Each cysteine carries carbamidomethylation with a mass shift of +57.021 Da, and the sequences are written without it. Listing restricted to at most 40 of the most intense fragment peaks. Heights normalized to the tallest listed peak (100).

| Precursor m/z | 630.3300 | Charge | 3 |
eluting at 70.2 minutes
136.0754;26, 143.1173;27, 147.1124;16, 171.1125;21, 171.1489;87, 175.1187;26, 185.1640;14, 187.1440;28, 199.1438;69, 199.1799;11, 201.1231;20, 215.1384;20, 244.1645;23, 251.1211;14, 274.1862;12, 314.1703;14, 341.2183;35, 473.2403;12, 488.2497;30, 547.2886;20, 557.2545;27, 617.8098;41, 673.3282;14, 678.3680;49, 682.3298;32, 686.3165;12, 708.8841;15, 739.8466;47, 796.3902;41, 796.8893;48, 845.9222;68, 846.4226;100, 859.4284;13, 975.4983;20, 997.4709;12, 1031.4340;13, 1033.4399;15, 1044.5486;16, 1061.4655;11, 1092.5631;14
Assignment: VVVLDEPTSGVDPYSRR
ID confidence: 90%
Other contenders: none close
Modified residues: none; Monoisotopic mass: 1887.9690 Da; Precursor mass error: -0.5 ppm; Matched intensity: 60%; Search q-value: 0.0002; Source protein: Retinal-specific phospholipid-transporting ATPase ABCA4 (Abca4, O35600); Residues: 1082-1098; Measured neutral mass: 1887.968 Da; Residues whose order the peaks leave open: P7-D12, P13-R16
Matched peaks: 175.1187 (y1); 678.3680 (y5); 617.8098 (y11++); 682.3298 (y12++); 739.8466 (y13++); 796.3902 (y14++); 845.9222 (y15++); 199.1438 (b2); 673.3282 (y12-H2O++); 171.1489 (a2); 557.2545 (internal PTSGVD); 136.0754 (immonium Y); 796.8893 (y14++ isotope); 846.4226 (y15++ isotope)

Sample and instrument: The sample material stems from Mus musculus. Recorded for this sample: material: retina; genotype: wild type; health: healthy; time: postnatal day 38; setting: dark rearing to postnatal day 28, then cyclic light rearing for 9 days; sex: female. Proteolytic enzyme: trypsin. Data were collected with HCD fragmentation on Q Exactive.